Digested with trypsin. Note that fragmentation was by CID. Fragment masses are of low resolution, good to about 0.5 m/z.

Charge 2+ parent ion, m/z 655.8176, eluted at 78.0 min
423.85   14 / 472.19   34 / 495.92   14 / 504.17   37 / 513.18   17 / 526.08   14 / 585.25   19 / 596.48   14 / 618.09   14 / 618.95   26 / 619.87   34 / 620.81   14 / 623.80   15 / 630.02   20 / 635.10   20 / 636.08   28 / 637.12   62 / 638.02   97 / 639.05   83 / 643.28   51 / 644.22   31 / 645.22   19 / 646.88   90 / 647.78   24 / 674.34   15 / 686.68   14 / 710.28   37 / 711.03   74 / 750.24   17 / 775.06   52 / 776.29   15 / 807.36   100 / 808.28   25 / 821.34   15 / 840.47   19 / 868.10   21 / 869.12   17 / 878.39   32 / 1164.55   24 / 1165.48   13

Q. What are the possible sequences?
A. GLDFAGLM[+15.9949]DDIK
Assignment confidence: very strong, 99%

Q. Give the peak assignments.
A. b5 504.17, y9++ 513.18, y5 637.12, prec-H2O++ 646.88, b7 674.34, y6 750.24, y7 807.36, y7 isotope 808.28, b8 821.34, y8 878.39, b11 1164.55, b11 isotope 1165.48

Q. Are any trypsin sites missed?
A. No missed cleavages.

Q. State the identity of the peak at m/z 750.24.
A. At m/z 750.24 the ion is y6, which denotes the last 6 residues (LMDDIK), charge 1+.